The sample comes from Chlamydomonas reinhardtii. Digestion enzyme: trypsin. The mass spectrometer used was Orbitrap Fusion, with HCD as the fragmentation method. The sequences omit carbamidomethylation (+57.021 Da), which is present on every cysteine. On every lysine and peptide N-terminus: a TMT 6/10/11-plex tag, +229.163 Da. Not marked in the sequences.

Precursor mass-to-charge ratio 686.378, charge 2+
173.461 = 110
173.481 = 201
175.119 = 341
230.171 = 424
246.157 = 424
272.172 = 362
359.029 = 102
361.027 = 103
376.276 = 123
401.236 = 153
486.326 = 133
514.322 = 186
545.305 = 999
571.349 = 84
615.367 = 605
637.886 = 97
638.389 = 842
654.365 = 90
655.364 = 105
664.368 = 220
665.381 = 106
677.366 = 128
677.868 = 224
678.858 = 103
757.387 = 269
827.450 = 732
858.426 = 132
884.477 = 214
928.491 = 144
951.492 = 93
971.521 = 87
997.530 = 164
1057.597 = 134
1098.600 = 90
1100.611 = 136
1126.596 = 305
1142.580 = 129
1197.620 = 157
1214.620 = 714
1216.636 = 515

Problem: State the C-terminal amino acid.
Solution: Arginine, written R.

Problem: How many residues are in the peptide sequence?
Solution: The peptide is 11 residues long.

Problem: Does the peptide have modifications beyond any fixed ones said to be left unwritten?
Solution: No modifications to list.

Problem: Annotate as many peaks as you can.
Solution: 175.119 -> y1 | 230.171 -> cleaved tag | 246.157 -> y2 | 401.236 -> b2 | 486.326 -> a3 | 514.322 -> b3 | 545.305 -> y5 | 615.367 -> b4 | 677.366 -> parent-H2O++ | 677.868 -> parent-NH3++ | 757.387 -> y7 | 827.450 -> b6 | 858.426 -> y8 | 884.477 -> b7 | 971.521 -> y9 | 1098.600 -> a9 | 1126.596 -> b9 | 1197.620 -> b10

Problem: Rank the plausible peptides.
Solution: GNLTPDGLEAR
Conf.: 0.99

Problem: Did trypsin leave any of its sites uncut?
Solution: None.

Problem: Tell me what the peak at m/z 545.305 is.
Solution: The annotation at m/z 545.305 is y5, which stands for the last 5 residues (GLEAR), charge 1+.

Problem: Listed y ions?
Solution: y1, y2, y5, y7, y8 and y9.